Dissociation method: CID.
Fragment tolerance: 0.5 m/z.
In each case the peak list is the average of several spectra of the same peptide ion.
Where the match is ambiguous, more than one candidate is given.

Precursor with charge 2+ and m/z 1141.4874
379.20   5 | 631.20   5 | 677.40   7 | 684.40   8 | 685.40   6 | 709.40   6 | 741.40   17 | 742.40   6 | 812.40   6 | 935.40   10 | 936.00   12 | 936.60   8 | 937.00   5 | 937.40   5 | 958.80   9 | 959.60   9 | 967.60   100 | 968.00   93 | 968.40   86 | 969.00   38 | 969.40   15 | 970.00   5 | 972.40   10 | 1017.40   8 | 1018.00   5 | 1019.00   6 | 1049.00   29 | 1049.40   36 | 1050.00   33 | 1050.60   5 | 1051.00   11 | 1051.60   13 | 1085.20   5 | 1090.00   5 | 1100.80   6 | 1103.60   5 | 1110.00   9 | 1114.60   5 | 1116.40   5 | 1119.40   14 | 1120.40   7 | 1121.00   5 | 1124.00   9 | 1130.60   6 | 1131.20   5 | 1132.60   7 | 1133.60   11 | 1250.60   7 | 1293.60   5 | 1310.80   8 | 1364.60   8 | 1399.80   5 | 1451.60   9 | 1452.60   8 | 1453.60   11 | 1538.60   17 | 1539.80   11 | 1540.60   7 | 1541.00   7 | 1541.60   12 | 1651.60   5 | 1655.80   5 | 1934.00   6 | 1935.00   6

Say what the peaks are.
684.40: y6; 741.40: y7 +G; 812.40: y8 +A; 972.40: y9 +C(+57.02); 1119.40: y10 +F; 1250.60: y11 +M; 1364.60: y12 +N; 1451.60: y13 +S; 1538.60: y14 +S; 1651.60: y15 +I; 967.60: y18++ +PGQ; 1049.40: y19++ +Y; 631.20: b6; 1541.60: b14; 1293.60: b12-NH3; 1453.60: b13-NH3; 1132.60: p-H2O++; 742.40: y7 13C; 1120.40: y10 13C

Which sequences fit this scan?
NAYPGQISSNMFC(+57.02)AGFM(+15.99)EGGK (confidence 99%)

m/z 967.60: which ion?
Identity of m/z 967.60: y18++ - the last 18 residues (PGQISSNMFCAGFMEGGK), charge 2+.

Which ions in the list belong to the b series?
b6 and b14.

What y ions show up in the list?
y6, y7, y8, y9, y10, y11, y12, y13, y14, y15, y18 and y19.

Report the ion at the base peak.
The peak at m/z 967.60 is assigned to y18++, which represents the last 18 residues (PGQISSNMFCAGFMEGGK), charge 2+.